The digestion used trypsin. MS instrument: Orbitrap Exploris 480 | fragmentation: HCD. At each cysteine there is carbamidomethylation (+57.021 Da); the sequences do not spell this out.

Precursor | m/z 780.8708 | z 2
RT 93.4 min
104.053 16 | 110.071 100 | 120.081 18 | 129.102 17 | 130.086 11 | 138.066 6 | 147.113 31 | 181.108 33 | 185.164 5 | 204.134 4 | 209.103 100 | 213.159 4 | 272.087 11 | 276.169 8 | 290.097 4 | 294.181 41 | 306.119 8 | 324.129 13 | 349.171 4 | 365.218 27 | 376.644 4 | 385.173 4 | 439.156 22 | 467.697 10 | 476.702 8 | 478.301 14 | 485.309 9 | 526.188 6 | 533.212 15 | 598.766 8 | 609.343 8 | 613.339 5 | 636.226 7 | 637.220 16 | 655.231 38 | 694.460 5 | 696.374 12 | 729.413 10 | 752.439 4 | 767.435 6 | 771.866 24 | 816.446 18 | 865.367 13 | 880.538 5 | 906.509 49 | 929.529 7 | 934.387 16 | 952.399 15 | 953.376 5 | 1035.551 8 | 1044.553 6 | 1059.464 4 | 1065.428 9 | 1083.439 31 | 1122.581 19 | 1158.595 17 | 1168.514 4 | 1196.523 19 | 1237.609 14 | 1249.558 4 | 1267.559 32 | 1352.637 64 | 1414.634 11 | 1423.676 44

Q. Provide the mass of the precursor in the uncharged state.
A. The expression (m/z − 1.00728) × 2 evaluates to 1559.727 Da.

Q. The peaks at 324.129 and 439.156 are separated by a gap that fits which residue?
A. Delta = 115.027; match: aspartate (D) (residue mass 115.027).

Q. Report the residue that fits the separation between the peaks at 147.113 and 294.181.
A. Between the peaks lies a gap of 147.068, matching phenylalanine (F), for which the residue mass is 147.068.

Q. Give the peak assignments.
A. 147.113 = y1, 294.181 = y2, 365.218 = y3, 478.301 = y4, 609.343 = y5, 696.374 = y6, 906.509 = y8, 1035.551 = y9, 1122.581 = y10, 1237.609 = y11, 1352.637 = y12, 1423.676 = y13, 209.103 = b2, 324.129 = b3, 439.156 = b4, 526.188 = b5, 655.231 = b6, 376.644 = b7(2+), 865.367 = b8, 952.399 = b9, 476.702 = b9(2+), 1083.439 = b10, 1196.523 = b11, 598.766 = b11(2+), 1267.559 = b12, 1414.634 = b13, 129.102 = y1-18, 130.086 = y1-17, 276.169 = y2-18, 306.119 = b3-18, 637.220 = b6-18, 934.387 = b9-18, 467.697 = b9-18(2+), 1065.428 = b10-18, 1249.558 = b12-18, 181.108 = a2, 771.866 = precursor-18(2+), 613.339 = int PLSMLA, 104.053 = imm M, 110.071 = imm H, 120.081 = imm F

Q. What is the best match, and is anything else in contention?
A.
#1 HADDSEPLSMLAFK: 0.99

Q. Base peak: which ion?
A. That peak, m/z 110.071, is imm H: the immonium ion of histidine.

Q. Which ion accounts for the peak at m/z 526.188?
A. The ion b5 accounts for m/z 526.188: the first 5 residues (HADDS), charge 1+.

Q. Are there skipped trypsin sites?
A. No.

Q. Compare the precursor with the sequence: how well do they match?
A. theoretical_mz=780.8718; error=-1.2 ppm.